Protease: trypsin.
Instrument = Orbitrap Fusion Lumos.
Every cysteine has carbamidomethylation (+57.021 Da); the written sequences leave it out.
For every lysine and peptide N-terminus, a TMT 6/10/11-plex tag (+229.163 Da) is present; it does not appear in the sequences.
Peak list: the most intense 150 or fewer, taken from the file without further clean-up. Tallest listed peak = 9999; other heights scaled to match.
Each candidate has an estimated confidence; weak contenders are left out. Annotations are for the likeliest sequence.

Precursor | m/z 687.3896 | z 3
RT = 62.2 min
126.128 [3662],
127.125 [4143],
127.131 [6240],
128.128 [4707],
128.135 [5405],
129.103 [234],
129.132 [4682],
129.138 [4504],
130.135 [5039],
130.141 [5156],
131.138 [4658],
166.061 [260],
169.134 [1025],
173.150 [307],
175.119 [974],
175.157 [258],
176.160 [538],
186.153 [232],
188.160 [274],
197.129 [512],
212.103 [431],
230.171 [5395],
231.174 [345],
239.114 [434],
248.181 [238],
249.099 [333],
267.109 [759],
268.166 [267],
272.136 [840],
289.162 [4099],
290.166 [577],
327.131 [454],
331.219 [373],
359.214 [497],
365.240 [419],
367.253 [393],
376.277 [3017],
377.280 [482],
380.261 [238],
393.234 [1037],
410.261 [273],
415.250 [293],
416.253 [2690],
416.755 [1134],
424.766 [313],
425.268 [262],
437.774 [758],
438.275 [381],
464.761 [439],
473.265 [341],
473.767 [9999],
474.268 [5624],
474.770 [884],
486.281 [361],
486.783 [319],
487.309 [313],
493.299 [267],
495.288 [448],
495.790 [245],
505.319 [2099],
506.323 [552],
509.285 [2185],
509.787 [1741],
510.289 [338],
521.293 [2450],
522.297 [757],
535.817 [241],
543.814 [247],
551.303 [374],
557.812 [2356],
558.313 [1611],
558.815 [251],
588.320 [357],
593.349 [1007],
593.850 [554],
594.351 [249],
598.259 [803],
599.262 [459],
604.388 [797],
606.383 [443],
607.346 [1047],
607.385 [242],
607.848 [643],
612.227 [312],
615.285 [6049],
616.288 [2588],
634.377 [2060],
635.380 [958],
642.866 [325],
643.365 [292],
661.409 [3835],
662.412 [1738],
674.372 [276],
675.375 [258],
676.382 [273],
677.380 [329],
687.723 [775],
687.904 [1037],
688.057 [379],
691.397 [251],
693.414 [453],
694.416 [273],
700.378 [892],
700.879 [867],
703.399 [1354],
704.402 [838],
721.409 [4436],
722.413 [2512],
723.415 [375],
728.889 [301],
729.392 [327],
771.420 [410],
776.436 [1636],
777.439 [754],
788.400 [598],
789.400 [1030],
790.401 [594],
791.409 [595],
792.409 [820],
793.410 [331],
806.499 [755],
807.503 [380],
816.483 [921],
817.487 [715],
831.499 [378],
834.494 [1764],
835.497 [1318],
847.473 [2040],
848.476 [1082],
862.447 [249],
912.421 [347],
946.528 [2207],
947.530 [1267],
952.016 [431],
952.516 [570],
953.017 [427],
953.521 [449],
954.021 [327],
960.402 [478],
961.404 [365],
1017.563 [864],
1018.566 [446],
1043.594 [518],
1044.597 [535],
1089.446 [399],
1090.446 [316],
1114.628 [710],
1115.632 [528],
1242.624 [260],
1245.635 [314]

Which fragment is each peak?
376.277 (y1 +K) | 505.319 (y2 +E) | 604.388 (y3 +V) | 661.409 (y4 +G) | 776.436 (y5 +D) | 847.473 (y6 +A) | 1043.594 (y8 +PV) | 359.214 (b1 +E) | 831.499 (b3 +KD) | 416.253 (b3^2+) | 946.528 (b4 +D) | 473.767 (b4^2+) | 1017.563 (b5 +A) | 509.285 (b5^2+) | 557.812 (b6^2+ +P) | 607.346 (b7^2+ +V) | 642.866 (b8^2+ +A) | 700.378 (b9^2+ +D) | 728.889 (b10^2+ +G) | 487.309 (y2-H2O) | 464.761 (b4-H2O^2+) | 331.219 (a1) | 169.134 (internal PV-CO) | 197.129 (internal PV) | 268.166 (internal APV) | 588.320 (internal KDD) | 230.171 (cleaved tag) | 126.128 (reporter) | 127.125 (reporter) | 127.131 (reporter) | 128.128 (reporter) | 128.135 (reporter) | 129.132 (reporter) | 129.138 (reporter) | 130.135 (reporter) | 130.141 (reporter) | 131.138 (reporter) | 231.174 (cleaved tag M+1) | 377.280 (y1 M+1) | 416.755 (b3^2+ M+1) | 474.268 (b4^2+ M+1) | 474.770 (b4^2+ M+2) | 506.323 (y2 M+1) | 509.787 (b5^2+ M+1) | 510.289 (b5^2+ M+2) | 558.313 (b6^2+ M+1) | 558.815 (b6^2+ M+2) | 607.848 (b7^2+ M+1) | 643.365 (b8^2+ M+1) | 662.412 (y4 M+1) | 700.879 (b9^2+ M+1) | 729.392 (b10^2+ M+1) | 777.439 (y5 M+1) | 848.476 (y6 M+1) | 947.530 (b4 M+1) | 1018.566 (b5 M+1) | 1044.597 (y8 M+1)

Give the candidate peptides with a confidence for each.
EKDDAPVADGVEK
Certainty: high
Alternatives: none
Apparently also in the isolation window: YQLSIHETEDPNDNR, 3+, precursor 687.34. Ions: 175.119 (y1) | 289.162 (y2) | 521.293 (b2) | 615.285 (y5) | 634.377 (b3) | 721.409 (b4) | 834.494 (b5) | 960.402 (y8) | 1089.446 (y9)